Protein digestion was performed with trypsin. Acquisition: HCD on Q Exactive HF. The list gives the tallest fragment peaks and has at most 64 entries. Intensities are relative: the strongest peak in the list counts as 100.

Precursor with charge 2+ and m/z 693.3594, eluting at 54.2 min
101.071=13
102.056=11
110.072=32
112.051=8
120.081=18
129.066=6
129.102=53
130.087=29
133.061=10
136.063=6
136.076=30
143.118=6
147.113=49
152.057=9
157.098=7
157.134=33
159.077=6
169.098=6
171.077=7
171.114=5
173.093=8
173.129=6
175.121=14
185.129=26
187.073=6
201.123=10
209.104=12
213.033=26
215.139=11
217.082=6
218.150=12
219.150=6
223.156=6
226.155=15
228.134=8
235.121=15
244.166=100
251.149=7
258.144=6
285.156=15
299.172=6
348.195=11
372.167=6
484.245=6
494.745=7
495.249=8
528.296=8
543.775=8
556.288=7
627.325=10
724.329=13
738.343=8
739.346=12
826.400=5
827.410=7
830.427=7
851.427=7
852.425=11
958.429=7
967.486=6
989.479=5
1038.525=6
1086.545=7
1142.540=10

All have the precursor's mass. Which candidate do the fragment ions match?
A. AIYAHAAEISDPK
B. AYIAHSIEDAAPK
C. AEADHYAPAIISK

A
Match counts for b and y ions: 12 for A, 9 for B and 1 for C.

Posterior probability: 99%
Matched peaks: 102.06 imm(E); 110.07 imm(H); 129.10 y1-H2O; 130.09 y1-NH3; 136.08 imm(Y); 147.11 y1; 157.13 a2; 173.13 int(IS-CO); 185.13 b2; 201.12 int(IS); 209.10 int(AH); 226.16 y2-H2O; 244.17 y2; 348.20 b3; 372.17 int(YAH); 484.25 y9++; 528.30 a5; 556.29 b5; 627.33 b6; 827.41 b8; 830.43 y8; 967.49 y9; 1038.53 y10; 1142.54 b11